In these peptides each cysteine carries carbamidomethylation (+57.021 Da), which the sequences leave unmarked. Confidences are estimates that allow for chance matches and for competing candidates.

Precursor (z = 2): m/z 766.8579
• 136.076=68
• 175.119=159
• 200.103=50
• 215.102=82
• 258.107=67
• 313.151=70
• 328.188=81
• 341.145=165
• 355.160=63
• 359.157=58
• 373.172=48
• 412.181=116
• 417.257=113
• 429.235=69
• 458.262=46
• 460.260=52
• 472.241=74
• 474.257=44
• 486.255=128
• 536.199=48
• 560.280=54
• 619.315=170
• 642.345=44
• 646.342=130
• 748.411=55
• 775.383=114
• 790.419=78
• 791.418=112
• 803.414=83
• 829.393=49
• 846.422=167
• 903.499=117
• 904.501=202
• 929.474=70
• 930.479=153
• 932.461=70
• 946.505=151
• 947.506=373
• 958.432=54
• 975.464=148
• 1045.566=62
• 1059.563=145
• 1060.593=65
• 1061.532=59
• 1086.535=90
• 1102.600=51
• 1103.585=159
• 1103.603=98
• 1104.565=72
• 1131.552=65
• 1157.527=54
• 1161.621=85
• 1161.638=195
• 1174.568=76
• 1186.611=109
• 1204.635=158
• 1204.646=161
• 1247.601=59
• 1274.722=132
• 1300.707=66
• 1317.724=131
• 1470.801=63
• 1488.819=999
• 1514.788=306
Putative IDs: {"ETGAAQEAEWNK[Carbamyl]R": "fairly high"}
Chemical formula: C63H97N21O24
Error: -0.2 ppm
Share of listed intensity explained: 18%
Bond coverage: 7 of 12
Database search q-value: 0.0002
From protein: Transketolase (tkt, A0A6A9JXZ9)
Protein positions: 297-309
Neutral mass: 1531.701 Da
Matched peaks:
175.119: y1
341.145: b4-H2O
359.157: b4
412.181: b5-H2O
460.260: y3
646.342: y4
775.383: y5
829.393: y6-NH3
846.422: y6
958.432: y7-NH3
975.464: y7
1157.527: y9-NH3
1174.568: y9

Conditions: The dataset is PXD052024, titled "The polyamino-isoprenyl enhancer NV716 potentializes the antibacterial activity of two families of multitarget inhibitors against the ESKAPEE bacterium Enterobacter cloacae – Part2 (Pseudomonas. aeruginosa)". In terms of species, the sample is from Pseudomonas aeruginosa BWHPSA046. Lysate (1 mg/mL) incubated with CyC32yne 200 µM or DMSO overnight; click reaction with desthiobiotin-PEG3-azide; acetone precipitation; streptavidin enrichment; in-gel trypsin digestion; nanoLC-MS/MS on Q Exactive Plus (HCD). Sample details: strain: PAO1; material: total cell lysate; extract: streptavidin enrichment of desthiobiotin-clicked proteins. The digesting enzyme was trypsin. The instrument used was Q Exactive Plus. Processing: isotope clusters collapsed and converted to charge 1; other peaks left as measured.